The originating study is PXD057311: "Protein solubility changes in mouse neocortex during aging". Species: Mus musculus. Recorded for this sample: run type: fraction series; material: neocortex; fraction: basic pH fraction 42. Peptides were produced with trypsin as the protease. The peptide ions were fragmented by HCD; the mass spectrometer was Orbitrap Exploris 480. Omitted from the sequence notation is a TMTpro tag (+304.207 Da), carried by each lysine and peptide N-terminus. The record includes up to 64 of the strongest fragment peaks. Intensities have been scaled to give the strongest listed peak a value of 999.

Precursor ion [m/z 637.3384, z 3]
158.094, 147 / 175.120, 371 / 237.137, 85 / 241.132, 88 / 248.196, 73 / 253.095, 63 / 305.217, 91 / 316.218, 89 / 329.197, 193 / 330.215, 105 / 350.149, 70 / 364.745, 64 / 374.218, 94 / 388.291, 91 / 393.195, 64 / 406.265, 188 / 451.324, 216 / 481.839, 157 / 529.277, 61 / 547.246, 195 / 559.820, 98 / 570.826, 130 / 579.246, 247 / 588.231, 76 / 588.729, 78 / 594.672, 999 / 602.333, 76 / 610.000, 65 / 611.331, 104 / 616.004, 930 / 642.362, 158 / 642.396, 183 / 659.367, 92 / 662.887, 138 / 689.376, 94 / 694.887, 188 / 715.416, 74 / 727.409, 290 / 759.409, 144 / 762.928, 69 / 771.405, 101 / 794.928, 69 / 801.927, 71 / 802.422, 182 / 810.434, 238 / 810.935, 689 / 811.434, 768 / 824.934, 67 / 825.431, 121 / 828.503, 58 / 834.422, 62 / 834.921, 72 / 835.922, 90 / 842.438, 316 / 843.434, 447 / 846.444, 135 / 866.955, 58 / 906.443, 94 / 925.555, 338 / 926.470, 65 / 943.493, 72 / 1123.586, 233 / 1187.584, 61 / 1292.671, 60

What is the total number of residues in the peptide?
The peptide has 14 residues.

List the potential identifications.
TPRPM(+15.99)TAELAEAM(+15.99)R [99%]

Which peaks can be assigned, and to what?
y1-NH3	158.094
y1	175.120
tag ion	305.217
y3-CH4SO	329.197
b3++	330.215
y3	393.195
b1	406.265
y5-CH4SO	529.277
precursor-CH4SO+++	616.004
y6-CH4SO	642.362
b3-NH3	642.396
b9++	659.367
b10++	694.887
b11++	759.409
y7-CH4SO	771.405
b12++	794.928
y8	906.443
y9-CH4SO	943.493
y11-CH4SO	1187.584

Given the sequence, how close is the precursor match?
theoretical_mz=637.3313; error=+11.1 ppm.

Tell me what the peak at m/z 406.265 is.
The identity of the m/z 406.265 peak is b1: the first residue (T), charge 1+.

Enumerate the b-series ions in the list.
b1, b3, b9, b10, b11 and b12.